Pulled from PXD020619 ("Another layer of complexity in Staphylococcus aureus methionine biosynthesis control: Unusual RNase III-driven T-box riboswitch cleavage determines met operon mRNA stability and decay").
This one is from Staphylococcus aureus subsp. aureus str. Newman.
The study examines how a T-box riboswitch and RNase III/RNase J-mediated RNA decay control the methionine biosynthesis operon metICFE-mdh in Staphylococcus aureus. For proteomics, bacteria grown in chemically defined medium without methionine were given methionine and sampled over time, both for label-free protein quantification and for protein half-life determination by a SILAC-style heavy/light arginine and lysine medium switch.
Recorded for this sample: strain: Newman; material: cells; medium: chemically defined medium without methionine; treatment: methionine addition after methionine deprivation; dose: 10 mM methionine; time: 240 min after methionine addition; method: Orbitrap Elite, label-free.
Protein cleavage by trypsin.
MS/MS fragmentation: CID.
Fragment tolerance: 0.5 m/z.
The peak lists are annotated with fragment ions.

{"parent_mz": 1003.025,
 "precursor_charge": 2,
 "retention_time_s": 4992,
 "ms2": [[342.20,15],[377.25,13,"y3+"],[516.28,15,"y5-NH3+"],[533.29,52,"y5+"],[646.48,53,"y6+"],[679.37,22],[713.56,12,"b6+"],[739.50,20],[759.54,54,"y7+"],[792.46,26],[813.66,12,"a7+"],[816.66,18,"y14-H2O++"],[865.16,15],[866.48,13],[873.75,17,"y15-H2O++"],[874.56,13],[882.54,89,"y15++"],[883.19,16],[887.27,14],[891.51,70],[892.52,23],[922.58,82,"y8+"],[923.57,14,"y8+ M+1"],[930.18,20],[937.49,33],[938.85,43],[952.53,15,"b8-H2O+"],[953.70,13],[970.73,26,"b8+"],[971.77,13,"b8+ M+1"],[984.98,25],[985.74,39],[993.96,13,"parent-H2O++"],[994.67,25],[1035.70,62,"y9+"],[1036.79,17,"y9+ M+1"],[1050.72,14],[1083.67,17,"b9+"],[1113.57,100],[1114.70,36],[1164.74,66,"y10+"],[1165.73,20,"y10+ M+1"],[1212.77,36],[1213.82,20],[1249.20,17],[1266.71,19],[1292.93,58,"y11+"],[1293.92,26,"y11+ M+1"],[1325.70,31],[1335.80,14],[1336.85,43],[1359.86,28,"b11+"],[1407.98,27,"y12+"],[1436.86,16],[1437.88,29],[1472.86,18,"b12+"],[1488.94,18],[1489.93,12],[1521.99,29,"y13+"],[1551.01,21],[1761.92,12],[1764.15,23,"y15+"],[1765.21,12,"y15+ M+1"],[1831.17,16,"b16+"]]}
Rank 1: [+57.0215]-ALNQNDKELYILGVSDR
Assignment confidence: moderate
Other contenders: none found
Measured neutral mass: 2004.035 Da